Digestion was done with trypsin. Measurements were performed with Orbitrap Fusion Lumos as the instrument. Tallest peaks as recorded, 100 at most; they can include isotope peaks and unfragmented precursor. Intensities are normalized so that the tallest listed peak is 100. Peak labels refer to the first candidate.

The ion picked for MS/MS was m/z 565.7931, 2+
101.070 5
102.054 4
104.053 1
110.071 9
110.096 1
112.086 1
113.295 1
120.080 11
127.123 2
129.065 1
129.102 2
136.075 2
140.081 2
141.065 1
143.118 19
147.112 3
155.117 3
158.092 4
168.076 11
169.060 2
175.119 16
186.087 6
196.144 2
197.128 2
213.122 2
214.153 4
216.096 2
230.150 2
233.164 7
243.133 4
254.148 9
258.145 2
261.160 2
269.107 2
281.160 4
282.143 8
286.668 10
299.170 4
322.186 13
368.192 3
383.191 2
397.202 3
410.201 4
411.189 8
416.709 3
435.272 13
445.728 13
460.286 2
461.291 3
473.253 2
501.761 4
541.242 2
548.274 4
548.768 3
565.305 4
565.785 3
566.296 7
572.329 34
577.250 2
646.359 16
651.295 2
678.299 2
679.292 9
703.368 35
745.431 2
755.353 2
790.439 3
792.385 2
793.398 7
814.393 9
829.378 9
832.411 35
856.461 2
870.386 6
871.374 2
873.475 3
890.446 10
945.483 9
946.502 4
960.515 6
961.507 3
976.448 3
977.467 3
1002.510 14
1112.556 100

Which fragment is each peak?
175.119	y1 +R
322.186	y2 +F
435.272	y3 +L
572.329	y4 +H
286.668	y4^2+
703.368	y5 +M
832.411	y6 +E
416.709	y6^2+
473.253	y7^2+ +I
1002.510	y8 +G
501.761	y8^2+
186.087	b2 +QG
299.170	b3 +I
814.393	y6-18
168.076	b2-18
169.060	b2-17
281.160	b3-18
282.143	b3-17
410.201	b4-18
411.189	b4-17
541.242	b5-18
678.299	b6-18
101.070	a1
158.092	a2
233.164	int. LF-28
243.133	int. IE
261.160	int. LF
269.107	int. MH
102.054	imm E
104.053	imm M
110.071	imm H
112.086	imm R-17
120.080	imm F

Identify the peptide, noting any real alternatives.
QGIEMHLFR - 0.99